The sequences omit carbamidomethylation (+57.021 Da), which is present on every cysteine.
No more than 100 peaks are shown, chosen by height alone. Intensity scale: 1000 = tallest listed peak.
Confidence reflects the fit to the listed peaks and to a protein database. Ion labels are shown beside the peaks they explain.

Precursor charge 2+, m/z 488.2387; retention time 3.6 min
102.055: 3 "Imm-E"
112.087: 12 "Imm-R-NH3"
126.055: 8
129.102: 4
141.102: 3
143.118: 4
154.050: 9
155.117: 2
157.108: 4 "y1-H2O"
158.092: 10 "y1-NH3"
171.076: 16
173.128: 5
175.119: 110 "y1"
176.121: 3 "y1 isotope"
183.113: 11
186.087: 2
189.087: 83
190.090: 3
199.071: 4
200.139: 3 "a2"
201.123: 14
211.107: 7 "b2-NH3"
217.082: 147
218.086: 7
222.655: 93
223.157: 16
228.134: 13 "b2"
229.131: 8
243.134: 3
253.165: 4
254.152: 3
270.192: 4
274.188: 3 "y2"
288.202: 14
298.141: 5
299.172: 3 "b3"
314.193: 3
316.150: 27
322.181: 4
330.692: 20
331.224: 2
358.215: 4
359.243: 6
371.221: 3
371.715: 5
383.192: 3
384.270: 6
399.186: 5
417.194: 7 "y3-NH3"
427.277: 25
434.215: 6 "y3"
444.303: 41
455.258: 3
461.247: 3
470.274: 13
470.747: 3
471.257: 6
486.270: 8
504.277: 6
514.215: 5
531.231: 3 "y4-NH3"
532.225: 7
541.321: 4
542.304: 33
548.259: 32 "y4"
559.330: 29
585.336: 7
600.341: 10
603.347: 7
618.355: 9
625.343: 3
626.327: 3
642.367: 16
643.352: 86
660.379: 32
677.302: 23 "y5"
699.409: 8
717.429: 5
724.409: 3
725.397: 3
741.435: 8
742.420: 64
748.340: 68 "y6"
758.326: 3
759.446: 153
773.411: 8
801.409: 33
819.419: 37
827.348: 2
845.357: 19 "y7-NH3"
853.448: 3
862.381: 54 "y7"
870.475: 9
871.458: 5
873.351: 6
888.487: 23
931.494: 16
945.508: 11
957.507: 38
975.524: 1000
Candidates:
  INAENCVR	90%
PTMs: only the fixed ones
Precursor mass error: +2.5 ppm
Share of listed intensity explained: 14%
Backbone bonds with an ion: 7 of 7
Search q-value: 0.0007
Measured neutral mass: 974.463 Da
Residues the ladder does not order: none

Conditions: Experimental condition: material: cells. enzyme=trypsin. MS/MS acquired on Orbitrap Fusion Lumos.